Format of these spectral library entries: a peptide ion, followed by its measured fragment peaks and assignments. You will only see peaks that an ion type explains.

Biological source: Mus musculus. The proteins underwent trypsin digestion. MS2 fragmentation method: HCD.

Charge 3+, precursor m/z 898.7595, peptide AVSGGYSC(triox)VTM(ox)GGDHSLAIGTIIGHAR
[246.16,8%] y2
[258.14,8%] b3
[365.14,6%] internal SGGY
[383.21,6%] y3
[440.24,31%] y4
[507.25,6%] a6
[535.25,7%] b6
[553.32,27%] y5
[622.28,7%] b7
[767.46,12%] y7
[773.27,8%] b8
[787.92,34%] y16(2+)
[824.47,73%] y8
[861.45,20%] y17(2+)
[879.97,34%] y18-CH4SO(2+)
[902.95,13%] y18-H2O(2+)
[911.96,100%] y18(2+)
[937.56,29%] y9
[961.50,16%] y19(2+)
[1008.59,32%] y10
[1036.99,7%] y20(2+)
[1080.51,12%] y21(2+)
[1121.69,11%] y11
[1208.72,13%] y12
[1262.58,17%] y25(2+)
[1345.76,7%] y13
[1574.84,9%] y16
Reliability: 0.90